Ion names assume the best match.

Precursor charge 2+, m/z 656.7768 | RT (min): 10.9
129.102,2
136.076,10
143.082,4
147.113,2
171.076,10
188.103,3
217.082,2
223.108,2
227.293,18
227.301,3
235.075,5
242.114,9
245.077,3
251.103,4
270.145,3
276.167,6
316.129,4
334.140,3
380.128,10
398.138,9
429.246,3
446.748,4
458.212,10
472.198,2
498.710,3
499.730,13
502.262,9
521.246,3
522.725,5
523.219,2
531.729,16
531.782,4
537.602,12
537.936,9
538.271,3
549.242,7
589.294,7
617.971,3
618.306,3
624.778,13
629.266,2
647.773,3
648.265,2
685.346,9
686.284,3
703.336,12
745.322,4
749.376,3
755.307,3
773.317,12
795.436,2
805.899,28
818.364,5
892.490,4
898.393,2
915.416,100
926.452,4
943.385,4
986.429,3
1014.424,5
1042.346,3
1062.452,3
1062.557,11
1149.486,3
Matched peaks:
m/z 136.076: Y immonium
m/z 223.108: a2
m/z 235.075: int. SM[Oxidation]
m/z 251.103: b2
m/z 276.167: y2
m/z 334.140: b3-CH4SO
m/z 380.128: b3-H2O
m/z 398.138: b3
m/z 458.212: y8^2
m/z 499.730: y9-CH4SO^2
m/z 502.262: y4
m/z 522.725: y9-H2O^2
m/z 523.219: y9-NH3^2
m/z 531.729: y9^2
m/z 589.294: y5
m/z 624.778: precursor-CH4SO^2
m/z 647.773: precursor-H2O^2
m/z 648.265: precursor-NH3^2
m/z 703.336: y6
m/z 818.364: y7
m/z 898.393: y8-NH3
m/z 915.416: y8
m/z 1062.452: y9
m/z 1149.486: y10
Possible identities:
#1 YSM[Oxidation]PDNSPETR (0.99)
PTMs: oxidation on M3; Mass error: -0.8 ppm; Bonds covered: 8 of 10; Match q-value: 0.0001; Precursor neutral mass: 1311.539 Da; Residues whose order the peaks leave open: P8-E9, T10-R11

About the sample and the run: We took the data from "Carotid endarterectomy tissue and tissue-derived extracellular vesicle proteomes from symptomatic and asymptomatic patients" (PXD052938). This sample is of Homo sapiens origin. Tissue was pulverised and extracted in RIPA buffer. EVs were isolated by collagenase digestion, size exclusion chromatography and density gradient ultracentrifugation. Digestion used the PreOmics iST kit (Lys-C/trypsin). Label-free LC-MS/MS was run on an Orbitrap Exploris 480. Proteins were cut into peptides with trypsin. Fragmentation by HCD; spectra measured on Orbitrap Exploris 480.